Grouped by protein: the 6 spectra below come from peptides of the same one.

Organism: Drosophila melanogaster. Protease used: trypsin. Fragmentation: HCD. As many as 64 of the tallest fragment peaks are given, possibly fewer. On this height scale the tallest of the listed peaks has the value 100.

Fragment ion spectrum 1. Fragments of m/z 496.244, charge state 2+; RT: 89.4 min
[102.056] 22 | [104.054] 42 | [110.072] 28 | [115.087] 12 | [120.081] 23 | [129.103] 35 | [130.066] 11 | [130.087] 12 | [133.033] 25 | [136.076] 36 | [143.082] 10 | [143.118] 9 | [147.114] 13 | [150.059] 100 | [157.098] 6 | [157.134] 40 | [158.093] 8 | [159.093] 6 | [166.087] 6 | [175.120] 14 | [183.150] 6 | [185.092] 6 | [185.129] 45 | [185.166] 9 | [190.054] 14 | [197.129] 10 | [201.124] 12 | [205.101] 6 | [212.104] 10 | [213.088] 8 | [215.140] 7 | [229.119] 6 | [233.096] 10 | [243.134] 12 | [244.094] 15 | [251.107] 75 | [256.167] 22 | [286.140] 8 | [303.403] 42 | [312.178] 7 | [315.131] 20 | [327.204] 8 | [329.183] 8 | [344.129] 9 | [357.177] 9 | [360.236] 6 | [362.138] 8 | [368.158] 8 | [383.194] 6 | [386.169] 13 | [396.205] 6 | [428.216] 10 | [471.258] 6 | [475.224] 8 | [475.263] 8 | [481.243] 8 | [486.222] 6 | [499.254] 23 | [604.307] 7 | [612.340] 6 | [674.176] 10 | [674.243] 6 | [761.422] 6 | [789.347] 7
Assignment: IAAAGDLETM
Est. probability: 99%
Ion assignments: [(102.056, "E immonium"), (104.054, "M immonium"), (115.087, "internal-AA-CO"), (143.082, "internal-AA"), (150.059, "y1"), (157.134, "a2"), (185.129, "b2"), (201.124, "internal-DL-CO"), (215.140, "internal-LE-CO"), (229.119, "internal-DL"), (233.096, "y2-H2O"), (243.134, "internal-LE"), (244.094, "internal-AGD"), (251.107, "y2"), (256.167, "b3"), (286.140, "internal-GDL"), (315.131, "internal-AAGD"), (327.204, "b4"), (357.177, "internal-AGDL"), (362.138, "y3-H2O"), (471.258, "a6"), (475.224, "y4-H2O"), (481.243, "b6-H2O"), (499.254, "b6"), (612.340, "b7"), (789.347, "y8-H2O")]

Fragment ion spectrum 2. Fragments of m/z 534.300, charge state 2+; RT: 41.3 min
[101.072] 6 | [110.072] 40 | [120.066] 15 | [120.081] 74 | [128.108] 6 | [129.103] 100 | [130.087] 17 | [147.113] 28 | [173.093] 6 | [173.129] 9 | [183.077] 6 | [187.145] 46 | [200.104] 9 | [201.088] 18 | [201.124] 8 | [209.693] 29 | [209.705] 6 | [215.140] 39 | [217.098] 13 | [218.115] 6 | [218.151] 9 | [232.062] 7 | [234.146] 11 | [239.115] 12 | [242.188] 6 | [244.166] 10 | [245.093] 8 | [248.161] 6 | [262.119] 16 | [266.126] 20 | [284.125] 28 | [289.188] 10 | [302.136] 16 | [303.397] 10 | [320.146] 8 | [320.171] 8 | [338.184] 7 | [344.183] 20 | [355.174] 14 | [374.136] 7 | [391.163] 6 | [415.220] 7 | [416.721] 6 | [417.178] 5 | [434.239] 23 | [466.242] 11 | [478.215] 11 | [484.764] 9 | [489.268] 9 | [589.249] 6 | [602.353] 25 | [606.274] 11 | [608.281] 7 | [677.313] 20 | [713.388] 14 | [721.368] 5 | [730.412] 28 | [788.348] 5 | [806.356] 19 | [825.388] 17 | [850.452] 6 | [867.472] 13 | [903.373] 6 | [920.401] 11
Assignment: VTHQIAEAAK
Est. probability: 99%
Ion assignments: [(101.072, "Q immonium"), (110.072, "H immonium"), (129.103, "y1-H2O"), (130.087, "y1-NH3"), (147.113, "y1"), (173.129, "a2"), (201.124, "b2"), (218.151, "y2"), (289.188, "y3"), (320.171, "b3-H2O"), (338.184, "b3"), (416.721, "b8-H2O++"), (434.239, "y8++"), (466.242, "b4"), (484.764, "y9++"), (489.268, "y5"), (602.353, "y6"), (713.388, "y7-NH3"), (730.412, "y7"), (850.452, "b8"), (867.472, "y8")]

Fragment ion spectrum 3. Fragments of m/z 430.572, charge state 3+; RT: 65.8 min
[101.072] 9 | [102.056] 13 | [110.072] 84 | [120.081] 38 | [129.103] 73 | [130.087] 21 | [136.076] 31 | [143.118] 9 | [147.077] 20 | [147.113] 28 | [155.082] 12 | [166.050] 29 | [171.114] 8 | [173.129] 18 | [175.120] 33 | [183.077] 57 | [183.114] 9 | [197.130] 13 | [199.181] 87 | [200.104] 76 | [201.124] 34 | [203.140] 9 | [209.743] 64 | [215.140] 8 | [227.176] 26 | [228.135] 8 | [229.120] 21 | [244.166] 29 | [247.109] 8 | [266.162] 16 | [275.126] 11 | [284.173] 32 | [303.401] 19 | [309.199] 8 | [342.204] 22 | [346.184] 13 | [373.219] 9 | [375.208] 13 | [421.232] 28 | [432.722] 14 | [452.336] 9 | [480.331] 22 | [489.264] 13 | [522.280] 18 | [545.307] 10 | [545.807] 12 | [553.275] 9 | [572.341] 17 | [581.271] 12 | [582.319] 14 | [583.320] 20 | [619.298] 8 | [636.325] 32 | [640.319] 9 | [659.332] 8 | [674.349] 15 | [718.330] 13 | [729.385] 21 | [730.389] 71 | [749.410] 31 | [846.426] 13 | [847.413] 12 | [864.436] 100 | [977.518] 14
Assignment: AQLIDLNTHHK
Est. probability: 99%
Ion assignments: [(101.072, "Q immonium"), (110.072, "H immonium"), (129.103, "y1-H2O"), (130.087, "y1-NH3"), (147.113, "y1"), (183.077, "b2-NH3"), (200.104, "b2"), (266.162, "y2-H2O"), (284.173, "y2"), (342.204, "internal-LID"), (375.208, "y6++"), (421.232, "y3"), (432.722, "y7++"), (489.264, "y8++"), (522.280, "y4"), (545.807, "y9++"), (619.298, "y5-NH3"), (636.325, "y5"), (749.410, "y6"), (846.426, "y7-H2O"), (847.413, "y7-NH3"), (864.436, "y7"), (977.518, "y8")]

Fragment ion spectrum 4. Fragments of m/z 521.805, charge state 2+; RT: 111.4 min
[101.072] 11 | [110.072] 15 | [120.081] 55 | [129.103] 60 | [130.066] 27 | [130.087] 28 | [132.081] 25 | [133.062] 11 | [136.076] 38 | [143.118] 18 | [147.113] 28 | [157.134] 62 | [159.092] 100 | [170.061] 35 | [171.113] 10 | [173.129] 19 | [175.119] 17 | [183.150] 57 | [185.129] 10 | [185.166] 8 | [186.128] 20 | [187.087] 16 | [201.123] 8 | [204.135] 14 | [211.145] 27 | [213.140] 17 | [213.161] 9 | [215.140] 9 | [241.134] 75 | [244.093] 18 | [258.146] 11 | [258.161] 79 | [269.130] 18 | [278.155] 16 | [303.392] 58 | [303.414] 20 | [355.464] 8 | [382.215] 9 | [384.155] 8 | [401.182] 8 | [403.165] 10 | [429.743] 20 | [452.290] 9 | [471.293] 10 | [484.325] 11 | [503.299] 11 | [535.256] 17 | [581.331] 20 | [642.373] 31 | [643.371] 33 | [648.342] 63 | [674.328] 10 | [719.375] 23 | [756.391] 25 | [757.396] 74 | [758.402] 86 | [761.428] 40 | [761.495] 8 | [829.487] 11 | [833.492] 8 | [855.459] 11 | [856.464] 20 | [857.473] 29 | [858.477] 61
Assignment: ALPLLQEMK
Est. probability: 99%
Ion assignments: [(101.072, "Q immonium"), (129.103, "y1-H2O"), (130.087, "y1-NH3"), (147.113, "y1"), (157.134, "a2"), (185.129, "b2"), (278.155, "y2"), (429.743, "y7++"), (452.290, "internal-PLLQ"), (535.256, "y4"), (581.331, "internal-PLLQE"), (648.342, "y5"), (761.428, "y6"), (858.477, "y7")]

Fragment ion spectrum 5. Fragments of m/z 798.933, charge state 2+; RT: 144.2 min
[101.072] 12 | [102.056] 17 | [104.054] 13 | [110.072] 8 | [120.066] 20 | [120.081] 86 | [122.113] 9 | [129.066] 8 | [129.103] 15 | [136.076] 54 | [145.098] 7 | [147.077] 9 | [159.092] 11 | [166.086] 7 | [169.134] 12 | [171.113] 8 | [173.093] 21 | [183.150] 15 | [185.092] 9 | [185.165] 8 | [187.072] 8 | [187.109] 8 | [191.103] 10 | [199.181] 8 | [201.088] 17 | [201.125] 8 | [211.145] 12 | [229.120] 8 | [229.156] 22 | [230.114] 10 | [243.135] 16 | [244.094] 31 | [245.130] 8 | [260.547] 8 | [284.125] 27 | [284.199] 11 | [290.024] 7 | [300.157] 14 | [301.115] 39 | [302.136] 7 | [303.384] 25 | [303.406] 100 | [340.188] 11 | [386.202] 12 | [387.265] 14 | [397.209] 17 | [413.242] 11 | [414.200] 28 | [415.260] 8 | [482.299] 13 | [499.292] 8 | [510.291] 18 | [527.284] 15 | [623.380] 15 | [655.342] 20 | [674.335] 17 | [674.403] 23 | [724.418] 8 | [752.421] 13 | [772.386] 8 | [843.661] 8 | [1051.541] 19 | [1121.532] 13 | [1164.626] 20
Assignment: NEGLLQPLEGLIEAT
Est. probability: 99%
Ion assignments: [(101.072, "Q immonium"), (102.056, "y1-H2O"), (120.066, "y1"), (173.093, "y2-H2O"), (191.103, "y2"), (244.094, "b2"), (284.199, "internal-GLL"), (300.157, "internal-EGL"), (301.115, "b3"), (302.136, "y3-H2O"), (340.188, "internal-PLE"), (386.202, "a4"), (397.209, "internal-PLEG"), (413.242, "internal-EGLL"), (414.200, "b4"), (499.292, "a5"), (510.291, "internal-PLEGL"), (527.284, "b5"), (623.380, "internal-PLEGLI"), (655.342, "b6"), (1051.541, "b10"), (1164.626, "b11")]

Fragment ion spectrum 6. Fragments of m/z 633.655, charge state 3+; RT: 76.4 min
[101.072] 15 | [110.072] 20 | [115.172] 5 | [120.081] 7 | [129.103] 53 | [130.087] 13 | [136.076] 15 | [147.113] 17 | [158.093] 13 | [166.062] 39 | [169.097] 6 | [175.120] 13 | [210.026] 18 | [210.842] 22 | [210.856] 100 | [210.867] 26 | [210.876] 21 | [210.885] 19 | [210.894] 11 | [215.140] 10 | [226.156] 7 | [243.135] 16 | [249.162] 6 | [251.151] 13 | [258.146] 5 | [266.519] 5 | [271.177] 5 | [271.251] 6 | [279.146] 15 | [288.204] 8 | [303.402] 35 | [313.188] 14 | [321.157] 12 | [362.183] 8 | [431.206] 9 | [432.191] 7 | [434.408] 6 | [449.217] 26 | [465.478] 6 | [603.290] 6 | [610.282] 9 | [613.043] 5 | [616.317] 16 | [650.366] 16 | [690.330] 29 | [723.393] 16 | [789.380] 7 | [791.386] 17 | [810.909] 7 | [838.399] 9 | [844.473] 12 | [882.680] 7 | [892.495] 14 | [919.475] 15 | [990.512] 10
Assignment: [Formyl]-HLTTEIDAAKTPEESTK
Est. probability: 85%
Ion assignments: [(110.072, "H immonium"), (129.103, "y1-H2O"), (130.087, "y1-NH3"), (147.113, "y1"), (166.062, "b1"), (251.151, "a2"), (271.177, "internal-AAK"), (279.146, "b2"), (362.183, "b6++"), (610.282, "b5"), (690.330, "y6"), (791.386, "y7"), (810.909, "y15++"), (838.399, "b7"), (919.475, "y8"), (990.512, "y9")]

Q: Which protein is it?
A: Leucine-rich PPR motif-containing protein, mitochondrial (bsf, Q9VJ86).

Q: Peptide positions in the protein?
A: ALPLLQEMK (403-411), VTHQIAEAAK (494-503), AQLIDLNTHHK (714-724), NEGLLQPLEGLIEAT (935-949), IAAAGDLETM (1147-1156), HLTTEIDAAKTPEESTK (1193-1209).

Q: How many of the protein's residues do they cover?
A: 5% (72 of 1412 residues).